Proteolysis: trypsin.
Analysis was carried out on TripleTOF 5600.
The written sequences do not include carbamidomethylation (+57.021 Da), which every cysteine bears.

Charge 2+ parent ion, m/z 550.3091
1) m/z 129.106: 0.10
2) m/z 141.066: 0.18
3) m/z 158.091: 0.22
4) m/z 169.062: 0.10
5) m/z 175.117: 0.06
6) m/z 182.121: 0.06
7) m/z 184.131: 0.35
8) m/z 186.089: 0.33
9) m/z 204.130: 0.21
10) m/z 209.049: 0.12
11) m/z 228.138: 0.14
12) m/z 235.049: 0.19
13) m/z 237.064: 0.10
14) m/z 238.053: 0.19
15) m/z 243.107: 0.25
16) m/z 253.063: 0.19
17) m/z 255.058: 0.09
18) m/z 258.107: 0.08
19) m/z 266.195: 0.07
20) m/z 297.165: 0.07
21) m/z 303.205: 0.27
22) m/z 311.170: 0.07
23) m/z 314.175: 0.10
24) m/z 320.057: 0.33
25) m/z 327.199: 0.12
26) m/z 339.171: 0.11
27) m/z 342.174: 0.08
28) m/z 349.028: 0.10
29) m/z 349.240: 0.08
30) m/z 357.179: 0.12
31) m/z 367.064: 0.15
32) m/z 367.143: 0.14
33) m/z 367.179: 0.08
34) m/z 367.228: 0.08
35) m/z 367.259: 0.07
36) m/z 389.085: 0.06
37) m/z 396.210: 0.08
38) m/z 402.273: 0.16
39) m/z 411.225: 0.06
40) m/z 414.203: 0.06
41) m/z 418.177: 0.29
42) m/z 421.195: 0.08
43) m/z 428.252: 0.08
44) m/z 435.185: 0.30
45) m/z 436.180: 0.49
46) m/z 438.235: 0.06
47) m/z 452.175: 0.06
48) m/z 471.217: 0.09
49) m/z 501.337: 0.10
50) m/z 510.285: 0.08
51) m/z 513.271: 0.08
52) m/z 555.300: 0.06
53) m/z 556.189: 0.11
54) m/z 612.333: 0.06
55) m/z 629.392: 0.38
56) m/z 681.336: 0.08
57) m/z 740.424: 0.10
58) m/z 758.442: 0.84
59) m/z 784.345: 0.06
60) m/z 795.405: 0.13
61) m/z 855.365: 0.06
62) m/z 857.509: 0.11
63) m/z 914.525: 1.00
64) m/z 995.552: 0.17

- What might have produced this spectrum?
  NAGVEGAVVVGK (confidence 99%)

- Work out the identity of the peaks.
  158.091 a2, 169.062 b2-NH3, 186.089 b2, 204.130 y2, 243.107 b3, 258.107 int EGA, 303.205 y3, 327.199 int GAVV, 342.174 b4, 402.273 y4, 471.217 b5, 501.337 y5, 629.392 y7, 740.424 y8-H2O, 758.442 y8, 857.509 y9, 914.525 y10

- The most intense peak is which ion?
  The signal at m/z 914.525 corresponds to y10, namely the last 10 residues (GVEGAVVVGK), charge 1+.